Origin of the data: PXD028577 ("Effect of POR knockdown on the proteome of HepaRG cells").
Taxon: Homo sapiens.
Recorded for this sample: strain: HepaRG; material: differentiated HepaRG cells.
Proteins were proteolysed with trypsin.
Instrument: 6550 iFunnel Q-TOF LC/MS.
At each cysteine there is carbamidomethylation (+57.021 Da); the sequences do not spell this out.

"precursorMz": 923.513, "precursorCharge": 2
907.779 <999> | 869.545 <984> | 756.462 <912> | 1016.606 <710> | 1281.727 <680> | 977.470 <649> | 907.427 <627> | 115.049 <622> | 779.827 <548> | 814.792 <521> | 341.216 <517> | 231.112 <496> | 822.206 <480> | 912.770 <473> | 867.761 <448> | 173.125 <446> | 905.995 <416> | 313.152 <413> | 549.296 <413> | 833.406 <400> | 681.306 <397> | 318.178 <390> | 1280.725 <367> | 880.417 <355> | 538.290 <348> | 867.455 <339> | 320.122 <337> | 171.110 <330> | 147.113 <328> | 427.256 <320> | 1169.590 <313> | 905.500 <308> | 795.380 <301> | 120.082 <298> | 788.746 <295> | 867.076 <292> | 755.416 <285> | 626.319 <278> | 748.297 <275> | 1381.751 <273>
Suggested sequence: LGFFTTYFLPLANTLK, probability 99%
Modifications: none
Chemical formula: C92H136N18O22
Theoretical neutral mass: 1845.0077 Da
Matched intensity: 31%
Bond coverage: 8 of 15
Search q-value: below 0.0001
From protein: RRP12-like protein (RRP12, Q5JTH9)
Location: 582-597
Residues whose order the peaks leave open: L1-G2, T6-Y7, P10-L15
Peak labels:
907.779 <999> = unassigned | 869.545 <984> = y8 | 756.462 <912> = y7 | 1016.606 <710> = y9 | 1281.727 <680> = unassigned | 977.470 <649> = b8 | 907.427 <627> = unassigned | 115.049 <622> = unassigned | 779.827 <548> = unassigned | 814.792 <521> = unassigned | 341.216 <517> = unassigned | 231.112 <496> = unassigned | 822.206 <480> = unassigned | 912.770 <473> = unassigned | 867.761 <448> = unassigned | 173.125 <446> = unassigned | 905.995 <416> = unassigned | 313.152 <413> = unassigned | 549.296 <413> = unassigned | 833.406 <400> = unassigned | 681.306 <397> = unassigned | 318.178 <390> = b3 | 1280.725 <367> = y11 | 880.417 <355> = unassigned | 538.290 <348> = unassigned | 867.455 <339> = unassigned | 320.122 <337> = unassigned | 171.110 <330> = b2 | 147.113 <328> = y1 | 427.256 <320> = unassigned | 1169.590 <313> = b10-H2O | 905.500 <308> = unassigned | 795.380 <301> = unassigned | 120.082 <298> = imm. F | 788.746 <295> = unassigned | 867.076 <292> = unassigned | 755.416 <285> = unassigned | 626.319 <278> = unassigned | 748.297 <275> = unassigned | 1381.751 <273> = y12